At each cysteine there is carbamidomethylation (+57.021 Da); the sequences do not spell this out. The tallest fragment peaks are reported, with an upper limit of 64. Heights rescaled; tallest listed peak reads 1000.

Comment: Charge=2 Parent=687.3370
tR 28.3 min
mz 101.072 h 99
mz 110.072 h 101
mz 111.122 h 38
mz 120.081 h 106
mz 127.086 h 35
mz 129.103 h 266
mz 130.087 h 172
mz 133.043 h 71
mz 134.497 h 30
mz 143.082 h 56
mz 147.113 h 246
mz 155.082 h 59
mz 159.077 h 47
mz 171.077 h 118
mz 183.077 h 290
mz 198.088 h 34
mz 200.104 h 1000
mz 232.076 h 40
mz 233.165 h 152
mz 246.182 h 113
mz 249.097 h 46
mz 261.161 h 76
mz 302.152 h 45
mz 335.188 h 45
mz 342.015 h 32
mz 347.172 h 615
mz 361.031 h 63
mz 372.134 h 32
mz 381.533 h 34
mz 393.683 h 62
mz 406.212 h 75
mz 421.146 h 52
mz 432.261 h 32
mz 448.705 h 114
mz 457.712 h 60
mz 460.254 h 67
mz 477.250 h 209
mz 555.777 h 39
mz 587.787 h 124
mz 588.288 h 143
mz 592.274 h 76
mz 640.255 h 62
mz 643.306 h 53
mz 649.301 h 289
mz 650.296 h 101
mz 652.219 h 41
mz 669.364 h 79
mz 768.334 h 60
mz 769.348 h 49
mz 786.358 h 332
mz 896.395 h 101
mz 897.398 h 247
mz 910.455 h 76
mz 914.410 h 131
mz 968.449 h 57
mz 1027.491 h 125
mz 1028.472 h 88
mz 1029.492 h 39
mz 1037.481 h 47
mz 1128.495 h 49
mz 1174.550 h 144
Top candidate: AQFIQHGDACVK
Confidence: very strong
Also possible: none
Modified residues: only the fixed ones | Mass error: +2.7 ppm | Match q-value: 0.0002 | Precursor neutral mass: 1372.659 Da
Marked peaks:
mz 101.072 h 99 ion immonium Q
mz 110.072 h 101 ion immonium H
mz 111.122 h 38 ion ?
mz 120.081 h 106 ion immonium F
mz 127.086 h 35 ion ?
mz 129.103 h 266 ion y1-18
mz 130.087 h 172 ion y1-17
mz 133.043 h 71 ion immonium C(cam)
mz 134.497 h 30 ion ?
mz 143.082 h 56 ion ?
mz 147.113 h 246 ion y1
mz 155.082 h 59 ion ?
mz 159.077 h 47 ion ?
mz 171.077 h 118 ion ?
mz 183.077 h 290 ion b2-17
mz 198.088 h 34 ion ?
mz 200.104 h 1000 ion b2
mz 232.076 h 40 ion int AC
mz 233.165 h 152 ion int FI-28
mz 246.182 h 113 ion y2
mz 249.097 h 46 ion ?
mz 261.161 h 76 ion int FI
mz 302.152 h 45 ion ?
mz 335.188 h 45 ion ?
mz 342.015 h 32 ion ?
mz 347.172 h 615 ion b3
mz 361.031 h 63 ion ?
mz 372.134 h 32 ion ?
mz 381.533 h 34 ion ?
mz 393.683 h 62 ion y7^2+
mz 406.212 h 75 ion y3
mz 421.146 h 52 ion ?
mz 432.261 h 32 ion a4
mz 448.705 h 114 ion y8-18^2+
mz 457.712 h 60 ion y8^2+
mz 460.254 h 67 ion b4
mz 477.250 h 209 ion y4
mz 555.777 h 39 ion ?
mz 587.787 h 124 ion y10^2+
mz 588.288 h 143 ion y10^2+ M+1
mz 592.274 h 76 ion y5
mz 640.255 h 62 ion ?
mz 643.306 h 53 ion y11-17^2+
mz 649.301 h 289 ion y6
mz 650.296 h 101 ion ?
mz 652.219 h 41 ion ?
mz 669.364 h 79 ion ?
mz 768.334 h 60 ion ?
mz 769.348 h 49 ion ?
mz 786.358 h 332 ion y7
mz 896.395 h 101 ion ?
mz 897.398 h 247 ion y8-17
mz 910.455 h 76 ion ?
mz 914.410 h 131 ion y8
mz 968.449 h 57 ion ?
mz 1027.491 h 125 ion y9
mz 1028.472 h 88 ion ?
mz 1029.492 h 39 ion ?
mz 1037.481 h 47 ion ?
mz 1128.495 h 49 ion b10
mz 1174.550 h 144 ion ?

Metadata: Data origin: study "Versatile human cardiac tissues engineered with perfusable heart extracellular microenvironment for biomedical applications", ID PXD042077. Origin (species): Sus scrofa domesticus. Sample conditions: material: decellularized heart extracellular matrix hydrogel. Cleaved with trypsin. Fragment spectra were generated by HCD and measured on Q Exactive HF.